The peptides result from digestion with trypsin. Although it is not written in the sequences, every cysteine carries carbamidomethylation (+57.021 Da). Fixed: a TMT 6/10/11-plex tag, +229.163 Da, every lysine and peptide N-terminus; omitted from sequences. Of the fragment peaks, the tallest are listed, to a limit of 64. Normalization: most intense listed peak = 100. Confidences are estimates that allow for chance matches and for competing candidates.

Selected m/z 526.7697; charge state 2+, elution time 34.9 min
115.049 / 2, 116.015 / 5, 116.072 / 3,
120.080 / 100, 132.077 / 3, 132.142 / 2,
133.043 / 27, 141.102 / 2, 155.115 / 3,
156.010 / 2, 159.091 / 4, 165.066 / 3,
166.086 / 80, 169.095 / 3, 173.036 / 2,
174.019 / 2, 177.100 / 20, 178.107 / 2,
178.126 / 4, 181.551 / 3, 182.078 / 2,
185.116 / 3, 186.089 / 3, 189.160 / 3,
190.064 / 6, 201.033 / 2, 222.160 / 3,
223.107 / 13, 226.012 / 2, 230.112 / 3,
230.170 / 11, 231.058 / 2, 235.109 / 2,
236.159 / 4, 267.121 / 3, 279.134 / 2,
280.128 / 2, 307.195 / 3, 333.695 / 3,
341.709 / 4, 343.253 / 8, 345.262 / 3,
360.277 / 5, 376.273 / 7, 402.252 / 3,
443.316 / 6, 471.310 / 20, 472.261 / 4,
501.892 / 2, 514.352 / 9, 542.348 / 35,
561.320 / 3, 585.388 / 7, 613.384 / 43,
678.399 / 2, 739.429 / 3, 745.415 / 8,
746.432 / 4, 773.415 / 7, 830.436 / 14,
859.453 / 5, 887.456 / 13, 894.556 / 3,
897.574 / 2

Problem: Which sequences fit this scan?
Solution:
* LQAACGGF (0.99)

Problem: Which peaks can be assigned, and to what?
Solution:
115.049	int. GG
120.080	imm. F
133.043	imm. C(cam)
166.086	y1
223.107	y2
230.170	tag ion
280.128	y3
343.253	b1
443.316	a2
471.310	b2
514.352	a3
542.348	b3
585.388	a4
613.384	b4
745.415	a5
773.415	b5
830.436	b6
887.456	b7